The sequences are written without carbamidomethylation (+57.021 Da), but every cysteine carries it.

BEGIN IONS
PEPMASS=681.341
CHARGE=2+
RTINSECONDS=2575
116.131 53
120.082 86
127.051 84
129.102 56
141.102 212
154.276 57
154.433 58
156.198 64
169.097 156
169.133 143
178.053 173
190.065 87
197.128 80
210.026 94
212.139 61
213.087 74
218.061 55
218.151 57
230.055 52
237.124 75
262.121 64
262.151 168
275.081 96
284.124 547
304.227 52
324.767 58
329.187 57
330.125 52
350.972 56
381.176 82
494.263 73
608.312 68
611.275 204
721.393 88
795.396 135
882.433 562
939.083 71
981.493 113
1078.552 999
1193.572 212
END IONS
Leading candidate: PADPVSLAGYESR
Confidence: confident
Chemical formula: C59H92N16O21
Theoretical neutral mass: 1360.6623 Da
Share of listed intensity explained: 67%
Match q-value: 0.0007
Measured neutral mass: 1360.667 Da
Explained peaks: 141.102 a2; 169.097 b2; 169.133 int(PV-CO); 197.128 int(PV); 213.087 int(DP); 262.151 y2; 284.124 b3; 381.176 b4; 611.275 y5; 795.396 y7; 882.433 y8; 981.493 y9; 1078.552 y10; 1193.572 y11

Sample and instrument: Digestion was done with trypsin. The instrument was Q Exactive, and the fragmentation method was HCD.